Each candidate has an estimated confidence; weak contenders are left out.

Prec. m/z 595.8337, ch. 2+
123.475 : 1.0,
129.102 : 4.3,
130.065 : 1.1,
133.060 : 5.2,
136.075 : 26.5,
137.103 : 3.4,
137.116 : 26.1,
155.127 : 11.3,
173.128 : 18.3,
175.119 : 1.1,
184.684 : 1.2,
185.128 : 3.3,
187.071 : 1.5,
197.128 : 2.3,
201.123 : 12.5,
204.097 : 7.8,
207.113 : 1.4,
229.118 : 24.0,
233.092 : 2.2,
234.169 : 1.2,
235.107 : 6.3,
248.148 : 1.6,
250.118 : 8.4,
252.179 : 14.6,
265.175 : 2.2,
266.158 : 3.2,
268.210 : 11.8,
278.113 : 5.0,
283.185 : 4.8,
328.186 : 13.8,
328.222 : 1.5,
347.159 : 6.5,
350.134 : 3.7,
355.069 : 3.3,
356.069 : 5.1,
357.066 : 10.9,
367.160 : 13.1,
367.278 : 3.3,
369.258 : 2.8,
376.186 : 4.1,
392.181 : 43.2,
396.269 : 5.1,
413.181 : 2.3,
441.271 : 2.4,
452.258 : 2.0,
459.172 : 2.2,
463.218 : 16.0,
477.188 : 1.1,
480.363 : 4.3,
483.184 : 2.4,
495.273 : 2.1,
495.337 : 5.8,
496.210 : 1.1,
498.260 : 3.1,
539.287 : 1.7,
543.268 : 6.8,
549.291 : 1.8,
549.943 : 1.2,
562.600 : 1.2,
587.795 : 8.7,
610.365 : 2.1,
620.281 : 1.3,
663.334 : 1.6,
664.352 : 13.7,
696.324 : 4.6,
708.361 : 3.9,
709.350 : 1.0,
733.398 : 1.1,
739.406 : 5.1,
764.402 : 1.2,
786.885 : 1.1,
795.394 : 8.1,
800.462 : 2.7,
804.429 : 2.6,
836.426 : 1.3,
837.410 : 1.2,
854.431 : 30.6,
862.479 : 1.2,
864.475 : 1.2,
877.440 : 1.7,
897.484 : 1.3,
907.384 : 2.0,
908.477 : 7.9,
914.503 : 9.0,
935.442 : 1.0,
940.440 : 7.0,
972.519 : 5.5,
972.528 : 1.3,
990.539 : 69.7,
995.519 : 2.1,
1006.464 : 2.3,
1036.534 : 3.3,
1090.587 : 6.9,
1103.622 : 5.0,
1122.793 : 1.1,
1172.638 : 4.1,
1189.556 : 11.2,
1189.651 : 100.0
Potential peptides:
  SLK(+8)DEDVLQK(+8): near certain, 99%
PTMs: a heavy SILAC label on K3 and a heavy SILAC label on K10
Calculated monoisotopic mass: 1189.6525 Da
Error: +0.3 ppm
Backbone bonds with an ion: 9 of 9
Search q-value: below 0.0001
From protein: Very-long-chain enoyl-CoA reductase (TECR, Q9NZ01)
Position in protein: 58-67
Measured neutral mass: 1189.653 Da
Residues whose order the peaks leave open: none
Ion assignments: 137.12 y_1-H2O; 155.13 y_1; 173.13 a_2; 201.12 b_2; 265.18 y_2-H2O; 266.16 y_2-NH3; 283.19 y_2; 328.19 int DVL; 396.27 y_3; 452.26 b_4; 459.17 int DEDV; 495.34 y_4; 496.21 int K(+8)DED; 610.37 y_5; 696.32 b_6; 739.41 y_6; 795.39 b_7; 836.43 y_7-H2O; 837.41 y_7-NH3; 854.43 y_7; 908.48 b_8; 972.53 y_8-H2O; 990.54 y_8; 1036.53 b_9; 1103.62 y_9

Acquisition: Source organism: Homo sapiens. Jurkat-PD-1-OST cells mixed with SILAC heavy (Lys8/Arg10) Raji cells plus SEE, lysed in n-dodecyl-β-maltoside, Strep-Tactin affinity purification, trypsin digestion; Orbitrap Fusion Lumos HCD data-dependent acquisition. The sample: strain: Jurkat T cells with heavy-labelled Raji B cells; material: PD-1-OST affinity-purified complexes from cell lysate; extract: Strep-Tactin affinity purification. Digestion enzyme: trypsin. The instrument was Orbitrap Fusion Lumos. Multiply charged fragments may be listed at their singly charged m/z, since the data were charge-deconvoluted.